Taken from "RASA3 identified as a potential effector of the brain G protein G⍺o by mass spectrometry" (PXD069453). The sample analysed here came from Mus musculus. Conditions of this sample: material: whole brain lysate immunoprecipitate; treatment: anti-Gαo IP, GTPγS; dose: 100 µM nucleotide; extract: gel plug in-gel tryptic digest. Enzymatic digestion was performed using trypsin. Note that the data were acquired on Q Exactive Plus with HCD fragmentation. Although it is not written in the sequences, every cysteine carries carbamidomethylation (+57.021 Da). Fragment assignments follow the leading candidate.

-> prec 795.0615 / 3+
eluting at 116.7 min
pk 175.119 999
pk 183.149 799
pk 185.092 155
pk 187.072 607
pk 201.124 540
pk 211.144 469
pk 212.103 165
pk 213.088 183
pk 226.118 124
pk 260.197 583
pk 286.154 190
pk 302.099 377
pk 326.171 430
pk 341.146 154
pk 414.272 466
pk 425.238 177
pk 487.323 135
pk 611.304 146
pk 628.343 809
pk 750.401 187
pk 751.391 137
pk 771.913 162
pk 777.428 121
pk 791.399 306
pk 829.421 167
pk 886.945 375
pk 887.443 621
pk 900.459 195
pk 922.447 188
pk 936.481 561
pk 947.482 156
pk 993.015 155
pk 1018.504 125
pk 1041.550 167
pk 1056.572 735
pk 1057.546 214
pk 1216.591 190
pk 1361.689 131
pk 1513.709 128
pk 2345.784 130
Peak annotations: 260.197 y2 +LK; 487.323 y5 +AGV; 771.913 y14 2+; 829.421 y15 2+ +D; 886.945 y16 2+ +D; 936.481 y17 2+ +V; 993.015 y18 2+ +L; 1041.550 y19 2+ +P; 187.072 b2 +GE; 302.099 b3 +D; 611.304 b6 +PLV; 326.171 DPL internal; 425.238 DPLV internal; 887.443 y16 2+ isotope
Top candidate: GEDPLVDDQNERDINSVAGVLK [90%]
Modified residues: none
Molecular formula: C99H163N29O39
Theoretical neutral mass: 2382.1663 Da
Share of listed intensity explained: 37%
Bond coverage: 9 of 21
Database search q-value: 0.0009
Protein match: SLIT-ROBO Rho GTPase-activating protein 3 (Srgap3, Q812A2)
Species: Mus musculus
Stretches of unproven order: G1-E2, Q9-V17, A18-V20, L21-K22